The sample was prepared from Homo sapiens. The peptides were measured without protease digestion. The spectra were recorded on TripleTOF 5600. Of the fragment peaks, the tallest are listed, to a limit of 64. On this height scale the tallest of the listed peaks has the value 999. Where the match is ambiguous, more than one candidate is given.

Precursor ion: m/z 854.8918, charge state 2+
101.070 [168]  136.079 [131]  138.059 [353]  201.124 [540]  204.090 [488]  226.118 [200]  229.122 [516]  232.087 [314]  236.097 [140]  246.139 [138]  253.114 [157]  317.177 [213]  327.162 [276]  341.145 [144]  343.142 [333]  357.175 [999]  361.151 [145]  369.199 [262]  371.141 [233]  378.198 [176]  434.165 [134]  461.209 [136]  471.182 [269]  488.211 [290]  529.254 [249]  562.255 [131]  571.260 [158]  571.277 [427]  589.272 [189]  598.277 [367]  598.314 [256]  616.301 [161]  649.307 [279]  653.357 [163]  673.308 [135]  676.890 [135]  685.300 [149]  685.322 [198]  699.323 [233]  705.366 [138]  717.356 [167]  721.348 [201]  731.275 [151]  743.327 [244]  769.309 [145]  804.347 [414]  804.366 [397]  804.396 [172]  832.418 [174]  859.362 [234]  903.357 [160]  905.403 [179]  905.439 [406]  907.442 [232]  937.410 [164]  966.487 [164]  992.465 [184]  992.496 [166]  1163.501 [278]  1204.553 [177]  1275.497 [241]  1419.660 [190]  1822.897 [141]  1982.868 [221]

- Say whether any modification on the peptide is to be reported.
  None.

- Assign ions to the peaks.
  y8 at 721.348 | y10 at 905.439 | y11 at 992.465 | b2 at 229.122 | b3 at 357.175 | b4 at 488.211 | b5 at 589.272 | b7 at 804.347 | b14 at 1419.660 | y7-H2O at 616.301 | y13-NH3 at 1204.553 | b5-H2O at 571.260 | b6-H2O at 699.323 | a2 at 201.124

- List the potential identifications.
  DIQMTQSPSSVSASVGD [confident]

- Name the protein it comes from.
  Immunoglobulin kappa variable 1D-12 (IGKV1D-12, P01611), residues 23 to 39; number of other genes with the same peptide: 1.

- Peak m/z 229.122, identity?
  The peak at m/z 229.122 belongs to b2, i.e. the first 2 residues (DI), charge 1+.